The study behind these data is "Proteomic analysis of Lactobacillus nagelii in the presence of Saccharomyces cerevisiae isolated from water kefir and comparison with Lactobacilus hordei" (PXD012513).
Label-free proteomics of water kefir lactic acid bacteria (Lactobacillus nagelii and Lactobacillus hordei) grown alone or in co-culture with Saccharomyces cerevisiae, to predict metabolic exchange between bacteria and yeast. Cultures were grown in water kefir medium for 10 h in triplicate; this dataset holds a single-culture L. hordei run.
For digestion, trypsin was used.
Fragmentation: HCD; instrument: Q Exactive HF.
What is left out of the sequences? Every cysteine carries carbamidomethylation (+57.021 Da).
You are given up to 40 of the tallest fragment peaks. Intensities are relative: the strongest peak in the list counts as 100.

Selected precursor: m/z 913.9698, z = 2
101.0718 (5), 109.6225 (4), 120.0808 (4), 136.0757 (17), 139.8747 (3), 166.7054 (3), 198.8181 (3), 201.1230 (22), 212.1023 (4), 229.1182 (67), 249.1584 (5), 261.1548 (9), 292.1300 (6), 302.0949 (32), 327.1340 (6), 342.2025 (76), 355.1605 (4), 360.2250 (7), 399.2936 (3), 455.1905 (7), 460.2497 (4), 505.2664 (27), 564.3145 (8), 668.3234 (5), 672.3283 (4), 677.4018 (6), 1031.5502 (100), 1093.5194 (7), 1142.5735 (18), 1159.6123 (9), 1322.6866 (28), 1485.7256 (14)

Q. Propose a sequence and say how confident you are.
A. DLLYYQPEQLGFVNK
Assignment confidence: 0.99
Lower-ranked matches: -

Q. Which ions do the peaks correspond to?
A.
m/z 101.07: Q immonium
m/z 120.08: F immonium
m/z 136.08: Y immonium
m/z 201.12: a2+
m/z 229.12: b2+
m/z 261.15: y2+
m/z 292.13: int(YQ)
m/z 327.13: int(YY)
m/z 342.20: b3+
m/z 355.16: int(QPE)
m/z 360.23: y3+
m/z 455.19: int(YYQ)
m/z 505.27: b4+
m/z 564.31: y5+
m/z 668.32: b5+
m/z 677.40: y6+
m/z 1031.55: y9+
m/z 1142.57: y10-NH3+
m/z 1159.61: y10+
m/z 1322.69: y11+
m/z 1485.73: y12+

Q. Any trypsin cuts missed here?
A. Zero.

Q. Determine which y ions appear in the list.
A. y2, y3, y5, y6, y9, y10, y11 and y12.

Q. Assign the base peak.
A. m/z 1031.5502 represents y9+, namely the last 9 residues (PEQLGFVNK), charge 1+.